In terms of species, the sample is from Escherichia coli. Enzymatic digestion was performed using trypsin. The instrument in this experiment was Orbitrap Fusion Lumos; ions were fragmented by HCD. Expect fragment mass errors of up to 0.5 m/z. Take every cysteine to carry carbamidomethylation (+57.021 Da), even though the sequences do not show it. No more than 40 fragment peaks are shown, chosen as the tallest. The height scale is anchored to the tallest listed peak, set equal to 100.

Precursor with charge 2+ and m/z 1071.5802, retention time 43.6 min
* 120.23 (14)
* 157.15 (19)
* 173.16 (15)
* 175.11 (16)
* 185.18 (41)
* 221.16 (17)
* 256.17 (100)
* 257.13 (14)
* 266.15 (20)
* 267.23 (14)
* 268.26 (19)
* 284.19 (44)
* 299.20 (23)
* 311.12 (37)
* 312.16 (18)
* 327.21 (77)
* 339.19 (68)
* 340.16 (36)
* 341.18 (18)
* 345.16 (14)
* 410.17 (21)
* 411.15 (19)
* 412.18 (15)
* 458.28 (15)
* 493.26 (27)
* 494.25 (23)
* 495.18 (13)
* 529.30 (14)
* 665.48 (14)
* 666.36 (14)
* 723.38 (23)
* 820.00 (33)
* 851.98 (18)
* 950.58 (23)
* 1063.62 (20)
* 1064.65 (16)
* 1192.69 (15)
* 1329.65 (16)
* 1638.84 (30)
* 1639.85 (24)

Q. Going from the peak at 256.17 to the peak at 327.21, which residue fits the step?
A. That is a gap of 71.04, so it matches alanine (A) (residue mass 71.04).

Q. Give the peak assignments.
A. {"256.17": "b3", "327.21": "b4", "185.18": "b2", "950.58": "y9 or b9", "723.38": "y7", "299.20": "a4", "1063.62": "y10", "157.15": "a2 or y1-H2O", "851.98": "y15++", "175.11": "y1", "1064.65": "y10 isotope", "1329.65": "y12", "1192.69": "y11", "458.28": "y4", "665.48": "y12++", "529.30": "y5", "666.36": "y6 or b7", "345.16": "y3"}

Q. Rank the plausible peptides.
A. AIAAIPEM(ox)HELNIGHAIIGR, very high

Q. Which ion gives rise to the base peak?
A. The signal at m/z 256.17 is annotated b3: the first 3 residues (AIA), charge 1+.

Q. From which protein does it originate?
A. Pyridoxine 5'-phosphate synthase (pdxJ, P0A795), residues 202 to 221.

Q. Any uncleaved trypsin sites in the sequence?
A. No, none.